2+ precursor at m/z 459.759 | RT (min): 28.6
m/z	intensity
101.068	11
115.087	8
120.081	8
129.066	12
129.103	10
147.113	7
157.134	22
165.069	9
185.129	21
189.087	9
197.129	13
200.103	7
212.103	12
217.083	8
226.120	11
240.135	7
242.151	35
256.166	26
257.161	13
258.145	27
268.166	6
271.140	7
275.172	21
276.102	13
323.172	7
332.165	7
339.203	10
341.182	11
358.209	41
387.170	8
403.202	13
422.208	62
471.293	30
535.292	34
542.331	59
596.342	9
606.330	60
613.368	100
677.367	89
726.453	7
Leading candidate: GAIAAIM[Oxidation]QK - secure, 99%
Modified residues: oxidation on M7
Elemental formula: C39H71N11O12S
Theoretical neutral mass: 917.5004 Da
Bonds covered: 7 of 8
Labelled peaks:
y1	147.113
y2	275.172
y3	422.208
y4	535.292
y5	606.330
y6	677.367
b2	129.066
b3	242.151
y1-H2O	129.103
y2-H2O	257.161
y2-NH3	258.145
y3-CH4SO	358.209
y4-CH4SO	471.293
y5-CH4SO	542.331
y6-CH4SO	613.368
y7-CH4SO	726.453
int AIA	256.166
int AIM[Oxidation]	332.165
int AAIM[Oxidation]	403.202

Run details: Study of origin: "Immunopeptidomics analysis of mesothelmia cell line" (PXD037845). Taxonomy: Homo sapiens. Keep in mind that nobody digested this sample with a protease before measuring it. MS/MS acquired on Orbitrap Fusion.